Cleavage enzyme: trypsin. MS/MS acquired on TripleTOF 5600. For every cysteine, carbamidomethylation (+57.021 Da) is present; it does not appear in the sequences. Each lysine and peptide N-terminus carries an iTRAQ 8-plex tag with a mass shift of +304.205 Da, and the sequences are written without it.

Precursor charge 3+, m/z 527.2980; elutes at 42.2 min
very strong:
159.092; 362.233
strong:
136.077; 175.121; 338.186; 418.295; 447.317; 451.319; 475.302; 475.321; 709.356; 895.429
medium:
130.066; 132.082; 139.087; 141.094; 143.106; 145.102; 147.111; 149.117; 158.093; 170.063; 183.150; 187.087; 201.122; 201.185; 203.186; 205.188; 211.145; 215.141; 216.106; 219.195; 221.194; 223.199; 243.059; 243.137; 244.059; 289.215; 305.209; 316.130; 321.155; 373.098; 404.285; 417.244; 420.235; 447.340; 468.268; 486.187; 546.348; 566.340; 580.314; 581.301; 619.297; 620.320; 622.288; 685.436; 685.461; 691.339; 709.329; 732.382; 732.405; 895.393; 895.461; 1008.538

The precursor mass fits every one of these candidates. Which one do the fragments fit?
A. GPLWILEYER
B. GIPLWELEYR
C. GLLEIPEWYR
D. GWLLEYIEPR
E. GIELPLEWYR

Final answer: B, GIPLWELEYR. How many b and y ions does each candidate match? 3 for A, 8 for B, 4 for C, 2 for D and 4 for E.

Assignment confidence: 99%
Identified fragments: imm Y = 136.077 | y1-NH3 = 158.093 | imm W = 159.092 | y1 = 175.121 | int. IP-CO = 183.150 | int. IP = 211.145 | int. EL-CO = 215.141 | int. EL = 243.137 | int. WE = 316.130 | y2-NH3 = 321.155 | y2 = 338.186 | b1 = 362.233 | b2 = 475.321 | y4 = 580.314 | b4 = 685.461 | y5-H2O = 691.339 | y5 = 709.356 | y6 = 895.429